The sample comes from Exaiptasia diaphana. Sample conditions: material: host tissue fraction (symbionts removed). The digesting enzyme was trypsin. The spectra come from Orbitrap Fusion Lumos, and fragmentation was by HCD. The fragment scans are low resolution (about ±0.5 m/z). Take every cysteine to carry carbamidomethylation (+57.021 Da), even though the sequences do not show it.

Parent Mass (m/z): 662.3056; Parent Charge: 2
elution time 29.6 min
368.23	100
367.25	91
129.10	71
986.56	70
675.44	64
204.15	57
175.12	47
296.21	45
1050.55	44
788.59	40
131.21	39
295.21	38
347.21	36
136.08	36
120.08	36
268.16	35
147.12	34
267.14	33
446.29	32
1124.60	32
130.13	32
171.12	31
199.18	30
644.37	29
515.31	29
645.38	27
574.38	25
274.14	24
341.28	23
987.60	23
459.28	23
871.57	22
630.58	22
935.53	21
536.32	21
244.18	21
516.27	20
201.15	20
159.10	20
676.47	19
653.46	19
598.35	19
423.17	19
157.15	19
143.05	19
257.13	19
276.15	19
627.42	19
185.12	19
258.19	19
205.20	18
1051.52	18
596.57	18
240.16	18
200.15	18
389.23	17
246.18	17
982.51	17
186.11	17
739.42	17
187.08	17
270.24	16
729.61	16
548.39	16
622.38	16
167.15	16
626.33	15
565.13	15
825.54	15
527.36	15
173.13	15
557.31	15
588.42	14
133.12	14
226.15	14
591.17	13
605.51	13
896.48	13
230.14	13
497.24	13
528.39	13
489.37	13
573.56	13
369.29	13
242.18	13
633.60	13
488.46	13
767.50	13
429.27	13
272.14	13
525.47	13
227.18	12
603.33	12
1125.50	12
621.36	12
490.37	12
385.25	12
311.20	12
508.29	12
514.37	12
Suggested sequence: LCDM[Oxidation]LTQVGDR
Estimated probability: 0.99
PTMs: oxidation on M4; Monoisotopic mass: 1322.5959 Da; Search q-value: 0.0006; Source protein: EF-hand domain-containing protein (A0A913XN05); Protein positions: 124-134; Measured neutral mass: 1322.597 Da; Order taken from the database: L1-C2, G9-D10
Fragment matches: 157.15 y1-H2O | 175.12 y1 | 246.18 a2 | 272.14 y2-H2O | 274.14 b2 | 347.21 y3 | 389.23 b3 | 429.27 y4-NH3 | 446.29 y4 | 508.29 a4 | 536.32 b4 | 557.31 y5-NH3 | 574.38 y5 | 653.46 p-H2O++ | 675.44 y6 | 676.47 y6 M+1 | 788.59 y7 | 935.53 y8 | 1050.55 y9 | 1051.52 y9 M+1